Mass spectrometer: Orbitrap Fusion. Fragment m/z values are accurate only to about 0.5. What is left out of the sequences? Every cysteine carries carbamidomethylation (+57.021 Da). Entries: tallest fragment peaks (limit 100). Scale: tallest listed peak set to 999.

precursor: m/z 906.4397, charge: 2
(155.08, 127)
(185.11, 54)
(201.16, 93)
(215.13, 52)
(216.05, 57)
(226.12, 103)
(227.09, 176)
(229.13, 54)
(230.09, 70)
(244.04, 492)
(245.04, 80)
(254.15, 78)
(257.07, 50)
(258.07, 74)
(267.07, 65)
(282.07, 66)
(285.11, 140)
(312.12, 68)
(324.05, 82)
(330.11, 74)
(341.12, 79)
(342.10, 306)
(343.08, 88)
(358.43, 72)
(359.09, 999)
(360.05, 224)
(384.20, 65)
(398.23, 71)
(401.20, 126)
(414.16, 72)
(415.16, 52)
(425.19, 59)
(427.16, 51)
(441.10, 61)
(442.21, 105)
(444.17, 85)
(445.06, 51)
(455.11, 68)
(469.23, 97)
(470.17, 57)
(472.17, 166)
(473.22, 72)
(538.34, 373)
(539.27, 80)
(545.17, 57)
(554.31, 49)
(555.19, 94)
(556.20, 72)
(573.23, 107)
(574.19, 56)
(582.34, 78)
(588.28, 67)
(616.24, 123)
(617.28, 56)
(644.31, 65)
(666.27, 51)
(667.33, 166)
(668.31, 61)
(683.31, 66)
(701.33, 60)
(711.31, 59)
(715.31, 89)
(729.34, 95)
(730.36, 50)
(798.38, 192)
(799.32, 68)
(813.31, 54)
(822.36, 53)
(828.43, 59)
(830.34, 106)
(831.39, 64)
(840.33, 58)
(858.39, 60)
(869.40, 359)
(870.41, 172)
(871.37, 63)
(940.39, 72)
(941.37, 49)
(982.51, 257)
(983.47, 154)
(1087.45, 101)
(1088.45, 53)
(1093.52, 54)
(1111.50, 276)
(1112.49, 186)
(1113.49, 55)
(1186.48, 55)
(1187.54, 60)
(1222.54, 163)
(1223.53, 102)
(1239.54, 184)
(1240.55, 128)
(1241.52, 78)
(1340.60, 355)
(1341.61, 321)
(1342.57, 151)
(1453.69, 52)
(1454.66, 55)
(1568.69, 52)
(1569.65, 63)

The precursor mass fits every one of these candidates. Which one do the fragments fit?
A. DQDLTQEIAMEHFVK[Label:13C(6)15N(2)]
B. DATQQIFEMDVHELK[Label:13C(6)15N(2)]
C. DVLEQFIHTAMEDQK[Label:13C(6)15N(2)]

A, peptide DQDLTQEIAMEHFVK[Label:13C(6)15N(2)].

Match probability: 0.99
Peak annotations: y1 at 155.08 | a2 at 216.05 | b2-H2O at 226.12 | b2-NH3 at 227.09 | b2 at 244.04 | y2 at 254.15 | b3-H2O at 341.12 | b3-NH3 at 342.10 | b3 at 359.09 | b3 isotope at 360.05 | y3-NH3 at 384.20 | y3 at 401.20 | a4 at 444.17 | b4-NH3 at 455.11 | b4 at 472.17 | b4 isotope at 473.22 | y4 at 538.34 | y4 isotope at 539.27 | a5 at 545.17 | b5-H2O at 555.19 | b5 at 573.23 | y5 at 667.33 | y5 isotope at 668.31 | b6-H2O at 683.31 | b6 at 701.33 | y6 at 798.38 | y6 isotope at 799.32 | b7-NH3 at 813.31 | b7 at 830.34 | b7 isotope at 831.39 | y7 at 869.40 | y7 isotope at 870.41 | y8 at 982.51 | y8 isotope at 983.47 | y9-H2O at 1093.52 | y9 at 1111.50 | y9 isotope at 1112.49 | y10-NH3 at 1222.54 | y10-NH3 isotope at 1223.53 | y10 at 1239.54 | y10 isotope at 1240.55 | y11 at 1340.60 | y11 isotope at 1341.61 | y12 at 1453.69 | y12 isotope at 1454.66 | y13 at 1568.69 | y13 isotope at 1569.65